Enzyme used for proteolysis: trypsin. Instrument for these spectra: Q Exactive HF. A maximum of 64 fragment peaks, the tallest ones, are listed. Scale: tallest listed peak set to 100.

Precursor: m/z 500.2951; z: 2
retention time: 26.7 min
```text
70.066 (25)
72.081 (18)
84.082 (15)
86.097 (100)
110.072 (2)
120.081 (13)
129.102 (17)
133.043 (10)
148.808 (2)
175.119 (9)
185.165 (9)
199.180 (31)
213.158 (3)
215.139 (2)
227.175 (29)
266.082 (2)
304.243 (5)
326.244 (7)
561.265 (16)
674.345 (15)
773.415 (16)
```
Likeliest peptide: ILVIAADER
Estimated probability: 99%
Modified residues: none
Calculated mass: 998.5760 Da
Mass error: -0.4 ppm
Cleavages seen: 4 of 8
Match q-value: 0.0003
Neutral mass: 998.576 Da
Order not fixed by the main ion series: A5-E8
Ion assignments:
mz,ion
72.081,immonium V
86.097,immonium L/I
175.119,y1
185.165,int LV-28
199.180,a2
213.158,int LV
227.175,b2
326.244,b3
561.265,y5
674.345,y6
773.415,y7